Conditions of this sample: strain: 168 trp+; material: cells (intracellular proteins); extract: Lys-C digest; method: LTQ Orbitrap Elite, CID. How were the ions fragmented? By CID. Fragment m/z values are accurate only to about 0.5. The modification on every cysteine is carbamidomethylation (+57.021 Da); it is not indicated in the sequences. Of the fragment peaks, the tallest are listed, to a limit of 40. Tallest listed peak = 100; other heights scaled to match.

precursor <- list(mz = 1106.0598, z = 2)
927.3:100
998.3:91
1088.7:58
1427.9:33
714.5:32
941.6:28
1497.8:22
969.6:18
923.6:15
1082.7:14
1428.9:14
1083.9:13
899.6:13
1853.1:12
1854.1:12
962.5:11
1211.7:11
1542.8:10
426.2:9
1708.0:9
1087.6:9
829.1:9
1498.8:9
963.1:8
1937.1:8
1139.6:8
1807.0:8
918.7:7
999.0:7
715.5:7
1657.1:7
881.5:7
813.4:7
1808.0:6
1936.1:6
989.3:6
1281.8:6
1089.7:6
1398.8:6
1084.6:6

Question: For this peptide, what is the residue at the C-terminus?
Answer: K (lysine).

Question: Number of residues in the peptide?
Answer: 20 amino acid residues.

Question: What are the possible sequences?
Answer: TDAAPVNDSEEIRVPIVEEK (confidence 0.99)

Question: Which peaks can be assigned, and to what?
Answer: 714.5 (y6), 813.4 (y7), 969.6 (y8), 1082.7 (y9), 1211.7 (y10), 1427.9 (y12), 1542.8 (y13), 1657.1 (y14), 829.1 (y14++), 1853.1 (y16), 927.3 (y16++), 962.5 (y17++), 998.3 (y18++), 1398.8 (b13), 1497.8 (b14), 1708.0 (b16), 1807.0 (b17), 1936.1 (b18), 989.3 (y18-H2O++), 715.5 (y6 isotope), 1428.9 (y12 isotope), 1498.8 (b14 isotope), 1808.0 (b17 isotope), 1854.1 (y16 isotope), 1937.1 (b18 isotope)

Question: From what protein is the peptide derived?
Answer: Stress response protein YsnF (ysnF, P94560), residues 200 to 219.

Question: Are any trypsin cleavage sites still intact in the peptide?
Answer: 1 found, after R13.

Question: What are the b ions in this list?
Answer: b13, b14, b16, b17 and b18.

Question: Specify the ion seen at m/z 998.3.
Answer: The ion y18++ accounts for m/z 998.3: the last 18 residues (AAPVNDSEEIRVPIVEEK), charge 2+.